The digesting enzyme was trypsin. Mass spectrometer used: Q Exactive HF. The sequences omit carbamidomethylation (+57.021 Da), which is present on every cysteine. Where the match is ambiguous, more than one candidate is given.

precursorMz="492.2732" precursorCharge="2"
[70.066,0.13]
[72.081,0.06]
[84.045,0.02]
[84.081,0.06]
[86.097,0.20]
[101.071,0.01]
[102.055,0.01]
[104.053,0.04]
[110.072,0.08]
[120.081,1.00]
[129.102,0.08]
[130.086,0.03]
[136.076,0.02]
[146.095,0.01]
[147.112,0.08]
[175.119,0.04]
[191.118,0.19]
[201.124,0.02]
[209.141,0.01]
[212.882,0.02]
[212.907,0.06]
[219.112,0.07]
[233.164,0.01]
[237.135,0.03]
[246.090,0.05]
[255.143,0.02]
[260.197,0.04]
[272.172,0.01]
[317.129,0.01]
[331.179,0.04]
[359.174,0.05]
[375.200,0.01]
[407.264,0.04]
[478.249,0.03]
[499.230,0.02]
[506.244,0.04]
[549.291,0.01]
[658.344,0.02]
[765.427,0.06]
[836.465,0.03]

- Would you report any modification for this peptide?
  No, none.

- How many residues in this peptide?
  Residue count: 9.

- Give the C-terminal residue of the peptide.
  K, lysine.

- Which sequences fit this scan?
  FAGGMLFIK
Probability correct: 98%
Next best: -

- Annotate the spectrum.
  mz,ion
147.11,y1
260.20,y2
407.26,y3
765.43,y7
836.47,y8
219.11,b2
129.10,y1-H2O
130.09,y1-NH3
191.12,a2
246.09,int(GGM)
317.13,int(AGGM)
359.17,int(GGML)
84.08,Imm-K-NH3
86.10,Imm-L/I
104.05,Imm-M
120.08,Imm-F

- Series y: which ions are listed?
  y1, y2, y3, y7 and y8.